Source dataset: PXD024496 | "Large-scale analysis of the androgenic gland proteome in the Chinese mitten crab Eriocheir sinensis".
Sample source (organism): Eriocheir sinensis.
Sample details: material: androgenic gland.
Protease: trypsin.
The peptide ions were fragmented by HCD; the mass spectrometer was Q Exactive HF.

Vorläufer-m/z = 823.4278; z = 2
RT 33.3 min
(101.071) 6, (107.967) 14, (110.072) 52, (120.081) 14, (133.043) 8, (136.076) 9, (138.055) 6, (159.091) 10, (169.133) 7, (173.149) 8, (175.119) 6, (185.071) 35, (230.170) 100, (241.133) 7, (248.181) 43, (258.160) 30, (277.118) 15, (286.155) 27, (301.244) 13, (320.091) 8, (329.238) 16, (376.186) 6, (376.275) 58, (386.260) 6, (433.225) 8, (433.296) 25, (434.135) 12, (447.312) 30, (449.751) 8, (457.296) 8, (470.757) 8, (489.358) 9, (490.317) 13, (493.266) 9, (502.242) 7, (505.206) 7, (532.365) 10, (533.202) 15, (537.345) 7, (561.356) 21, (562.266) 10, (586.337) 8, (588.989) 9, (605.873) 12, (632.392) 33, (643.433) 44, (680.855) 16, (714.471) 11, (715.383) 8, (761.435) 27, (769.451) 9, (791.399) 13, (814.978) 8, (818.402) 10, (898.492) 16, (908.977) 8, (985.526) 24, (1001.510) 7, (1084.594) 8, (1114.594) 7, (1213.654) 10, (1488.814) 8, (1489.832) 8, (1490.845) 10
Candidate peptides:
1. WVFEVSHEAANK(tmt), confident
Modified residues: a TMT 6/10/11-plex tag on K12
Elemental formula: C73[13C]4H113N18[15N]O21
Theoretical neutral mass: 1644.8463 Da
Error: -3.2 ppm
Backbone bonds with an ion: 10 of 11
From protein: Glycogen [starch] synthase (A0A6S4HKC6)
Measured neutral mass: 1644.841 Da
Order taken from the database: W1-V2
Labelled peaks:
  230.170 cleaved tag
  376.275 y1
  110.072 Imm-H
  632.392 y4
  258.160 a2
  286.155 b2
  761.435 y5
  985.526 y7
  561.356 y3
  680.855 y10^2
  898.492 y6
  120.081 Imm-F
  490.317 y2
  159.091 Imm-W
  562.266 b4
  493.266 y7^2
  449.751 y6^2
  433.225 b3
  1084.594 y8
  376.186 internal-VFE